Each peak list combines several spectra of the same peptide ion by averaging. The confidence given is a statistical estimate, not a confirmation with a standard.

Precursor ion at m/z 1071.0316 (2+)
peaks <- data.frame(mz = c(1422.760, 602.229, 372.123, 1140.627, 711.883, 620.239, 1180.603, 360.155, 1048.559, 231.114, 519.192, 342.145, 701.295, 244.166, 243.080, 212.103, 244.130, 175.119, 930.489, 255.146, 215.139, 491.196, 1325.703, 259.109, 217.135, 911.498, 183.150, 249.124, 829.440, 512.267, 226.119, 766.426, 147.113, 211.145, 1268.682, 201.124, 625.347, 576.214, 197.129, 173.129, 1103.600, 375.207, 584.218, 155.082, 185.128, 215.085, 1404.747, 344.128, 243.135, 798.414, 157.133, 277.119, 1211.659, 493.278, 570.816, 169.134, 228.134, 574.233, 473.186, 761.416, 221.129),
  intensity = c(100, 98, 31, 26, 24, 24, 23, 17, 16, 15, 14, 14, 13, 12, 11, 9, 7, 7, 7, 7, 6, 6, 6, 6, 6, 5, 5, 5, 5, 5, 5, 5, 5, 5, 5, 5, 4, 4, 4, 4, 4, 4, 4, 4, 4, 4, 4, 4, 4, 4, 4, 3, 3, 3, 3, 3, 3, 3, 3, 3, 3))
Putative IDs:
#1 Q[-17.0265]MEFTVPGGAPITGFLHMPK	99%
Mods: cyclisation to pyroglutamate on Q1
Calculated mass: 2140.0486 Da
Intensity explained: 78%
Backbone bonds with an ion: 16 of 19
Identified fragments:
- 147.113: y1
- 244.166: y2
- 375.207: y3
- 512.267: y4
- 625.347: y5
- 829.440: y7
- 930.489: y8
- 1140.627: y10
- 570.816: y10^2
- 1211.659: y11
- 1268.682: y12
- 1325.703: y13
- 1422.760: y14
- 711.883: y14^2
- 761.416: y15^2
- 243.080: b2
- 372.123: b3
- 519.192: b4
- 620.239: b5
- 1404.747: y14-H2O
- 602.229: b5-H2O
- 701.295: b6-H2O
- 215.085: a2
- 344.128: a3
- 491.196: a4
- 155.082: int PG
- 169.134: int VP-CO
- 173.129: int TV-CO
- 183.150: int PI-CO
- 197.129: int VP
- 201.124: int TV
- 211.145: int PI
- 212.103: int PGG
- 215.139: int IT
- 221.129: int FT-CO
- 226.119: int GAP
- 231.114: int FT-H2O
- 249.124: int FT
- 259.109: int EF-H2O
- 277.119: int EF
- 493.278: int PGGAPI

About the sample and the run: The biological source of the sample is Escherichia coli. The data were collected using HCD fragmentation.